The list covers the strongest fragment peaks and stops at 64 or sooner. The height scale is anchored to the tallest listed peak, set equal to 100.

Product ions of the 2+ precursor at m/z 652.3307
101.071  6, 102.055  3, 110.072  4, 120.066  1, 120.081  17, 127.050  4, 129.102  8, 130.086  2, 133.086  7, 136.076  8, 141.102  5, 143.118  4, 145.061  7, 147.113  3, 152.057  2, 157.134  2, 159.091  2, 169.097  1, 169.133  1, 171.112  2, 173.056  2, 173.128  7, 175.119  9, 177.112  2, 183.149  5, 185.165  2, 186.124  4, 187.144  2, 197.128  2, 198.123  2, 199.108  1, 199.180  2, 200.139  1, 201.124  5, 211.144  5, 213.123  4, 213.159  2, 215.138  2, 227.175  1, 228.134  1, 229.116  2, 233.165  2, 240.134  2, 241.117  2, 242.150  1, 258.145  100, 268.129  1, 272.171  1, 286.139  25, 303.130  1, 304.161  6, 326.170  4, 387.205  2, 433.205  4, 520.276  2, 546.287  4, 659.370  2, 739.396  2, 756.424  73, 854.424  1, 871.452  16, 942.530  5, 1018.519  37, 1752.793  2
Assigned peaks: imm E at 102.055, imm F at 120.081, a1 at 145.061, b1 at 173.056, y1 at 175.119, internal-PI-CO at 183.149, internal-II-CO at 199.180, internal-PI at 211.144, internal-II at 227.175, a2 at 258.145, b2-H2O at 268.129, b2 at 286.139, y2 at 304.161, internal-DPI at 326.170, b3 at 433.205, y4 at 546.287, y5 at 659.370, y6-NH3 at 739.396, y6 at 756.424, y7-NH3 at 854.424, b7 at 871.452, y8 at 1018.519
Likeliest peptide: (cam)-DLFDPIIEER
Posterior probability: 75%
Runners-up: D(cam)LFDPIIEER (confidence 10%)
Positional isomers that this scan does not fully resolve.
Protein's organism: Mus musculus | Precursor neutral mass: 1302.647 Da

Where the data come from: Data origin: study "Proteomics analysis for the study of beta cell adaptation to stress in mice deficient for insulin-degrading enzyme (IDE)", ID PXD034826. Sample origin: Mus musculus. Islets (~100 per mouse) lysed in RIPA, ethanol-precipitated, reduced/alkylated (TCEP/CAA), trypsin digested; nanoLC on 50 cm C18 column, 180 min gradient, Q Exactive Plus, top-10 data-dependent HCD, triplicate injections. The sample: strain: NOD; material: pancreatic islets. Digestion: trypsin. Charge deconvolution was applied to those fragments whose charge was readable.